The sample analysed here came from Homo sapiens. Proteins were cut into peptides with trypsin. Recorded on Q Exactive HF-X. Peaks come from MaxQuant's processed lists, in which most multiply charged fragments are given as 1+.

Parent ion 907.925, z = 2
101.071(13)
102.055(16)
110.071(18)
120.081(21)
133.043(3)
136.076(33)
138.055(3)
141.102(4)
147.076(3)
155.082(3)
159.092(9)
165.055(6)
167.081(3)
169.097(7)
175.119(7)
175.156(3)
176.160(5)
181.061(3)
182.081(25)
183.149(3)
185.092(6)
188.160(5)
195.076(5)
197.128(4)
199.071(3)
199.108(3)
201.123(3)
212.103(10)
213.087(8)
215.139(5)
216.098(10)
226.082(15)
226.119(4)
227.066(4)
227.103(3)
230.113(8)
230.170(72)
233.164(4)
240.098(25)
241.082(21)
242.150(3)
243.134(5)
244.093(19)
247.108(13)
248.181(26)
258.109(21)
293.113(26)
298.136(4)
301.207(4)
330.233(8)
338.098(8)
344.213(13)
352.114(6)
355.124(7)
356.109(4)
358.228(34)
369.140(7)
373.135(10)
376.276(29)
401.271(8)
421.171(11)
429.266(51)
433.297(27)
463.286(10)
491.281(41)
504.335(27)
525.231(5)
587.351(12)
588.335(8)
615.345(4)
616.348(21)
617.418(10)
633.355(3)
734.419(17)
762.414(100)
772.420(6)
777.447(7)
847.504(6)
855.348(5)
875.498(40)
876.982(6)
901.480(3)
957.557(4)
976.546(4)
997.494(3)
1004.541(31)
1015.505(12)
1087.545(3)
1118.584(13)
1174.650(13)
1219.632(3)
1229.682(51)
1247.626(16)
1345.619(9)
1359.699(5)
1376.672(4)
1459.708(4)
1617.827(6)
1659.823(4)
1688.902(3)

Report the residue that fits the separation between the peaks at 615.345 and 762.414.
A gap of 147.069 fits phenylalanine (F), residue mass 147.068.

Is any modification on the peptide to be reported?
Yes, the peptide is modified: a TMT 6/10/11-plex tag on the N-terminus.

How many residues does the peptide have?
It has 12 residues.

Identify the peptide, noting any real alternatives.
[TMT6plex]-QAWFIENEEQEY
Match confidence: 0.99
Alternative assignments: none

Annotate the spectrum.
ion	m/z
immonium Q	101.071
immonium E	102.055
immonium F	120.081
immonium Y	136.076
immonium W	159.092
y1	182.081
cleaved tag	230.170
y2-H2O	293.113
a1	330.233
internal ENE-H2O	355.124
b1	358.228
internal ENE	373.135
a2	401.271
y3-H2O	421.171
b2	429.266
a3	587.351
b3	615.345
a4	734.419
b4	762.414
a5	847.504
b5	875.498
a6	976.546
b6	1004.541
b7	1118.584
a8	1219.632
b8	1247.626
b9	1376.672